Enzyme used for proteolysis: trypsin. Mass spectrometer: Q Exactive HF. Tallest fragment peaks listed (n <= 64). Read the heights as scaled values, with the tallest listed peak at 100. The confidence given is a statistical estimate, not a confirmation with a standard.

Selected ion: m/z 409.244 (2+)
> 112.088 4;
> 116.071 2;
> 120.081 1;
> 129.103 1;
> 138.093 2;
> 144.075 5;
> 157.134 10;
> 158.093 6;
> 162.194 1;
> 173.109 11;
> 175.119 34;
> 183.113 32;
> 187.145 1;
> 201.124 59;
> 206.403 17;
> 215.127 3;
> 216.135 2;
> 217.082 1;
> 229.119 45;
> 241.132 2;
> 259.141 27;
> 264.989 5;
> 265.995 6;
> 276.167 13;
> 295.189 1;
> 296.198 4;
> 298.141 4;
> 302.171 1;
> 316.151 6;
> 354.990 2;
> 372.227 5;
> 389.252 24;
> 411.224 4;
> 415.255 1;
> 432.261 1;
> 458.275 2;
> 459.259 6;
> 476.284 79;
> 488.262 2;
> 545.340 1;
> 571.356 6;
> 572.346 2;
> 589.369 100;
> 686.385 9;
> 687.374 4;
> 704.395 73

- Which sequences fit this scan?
  1. LDLSITR: secure

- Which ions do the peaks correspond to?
  imm(R-NH3) (112.088), y1-NH3+ (158.093), y1+ (175.119), a2+ (201.124), b2+ (229.119), y2-NH3+ (259.141), y2+ (276.167), y5++ (295.189), int(DLS-H2O) (298.141), int(SIT) (302.171), int(DLS) (316.151), y3-NH3+ (372.227), y3+ (389.252), b4-H2O+ (411.224), int(LSIT) (415.255), y4-H2O+ (458.275), y4-NH3+ (459.259), y4+ (476.284), y5-H2O+ (571.356), y5-NH3+ (572.346), y5+ (589.369), y6-H2O+ (686.385), y6-NH3+ (687.374), y6+ (704.395)

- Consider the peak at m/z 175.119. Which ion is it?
  The peak at m/z 175.119 belongs to y1+, i.e. the last residue (R), charge 1+.

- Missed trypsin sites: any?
  No, none.

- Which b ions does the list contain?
  b2.